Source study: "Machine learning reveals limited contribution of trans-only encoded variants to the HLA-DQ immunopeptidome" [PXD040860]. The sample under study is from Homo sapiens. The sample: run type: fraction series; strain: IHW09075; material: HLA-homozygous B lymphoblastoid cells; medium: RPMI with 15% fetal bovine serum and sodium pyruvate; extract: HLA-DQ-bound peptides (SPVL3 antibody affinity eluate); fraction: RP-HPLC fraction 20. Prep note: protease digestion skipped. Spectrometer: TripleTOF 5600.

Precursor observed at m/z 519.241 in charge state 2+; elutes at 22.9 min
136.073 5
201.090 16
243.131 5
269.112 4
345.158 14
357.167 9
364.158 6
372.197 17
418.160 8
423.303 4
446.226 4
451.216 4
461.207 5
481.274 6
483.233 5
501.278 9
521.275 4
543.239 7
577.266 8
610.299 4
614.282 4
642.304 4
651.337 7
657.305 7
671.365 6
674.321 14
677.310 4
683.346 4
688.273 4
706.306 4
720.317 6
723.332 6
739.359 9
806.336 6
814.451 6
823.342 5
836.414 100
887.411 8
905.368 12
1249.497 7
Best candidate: AEYPMQGEL - 99%
Modifications: none; Elemental formula: C45H68N10O16S; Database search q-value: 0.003; Source protein: CXXC-type zinc finger protein 5 (CXXC5, Q7LFL8); Residues: 241-249; Protein's organism: Homo sapiens; Observed mass: 1036.467 Da; Order not shown by the fragments: A1-E2, G7-L9
Matched peaks: 201.090 -> b2 | 674.321 -> y6 | 357.167 -> int. PMQ | 577.266 -> y5 | 657.305 -> y6-NH3 | 364.158 -> b3 | 720.317 -> b6 | 136.073 -> Y immonium | 243.131 -> y2-H2O | 461.207 -> b4 | 446.226 -> y4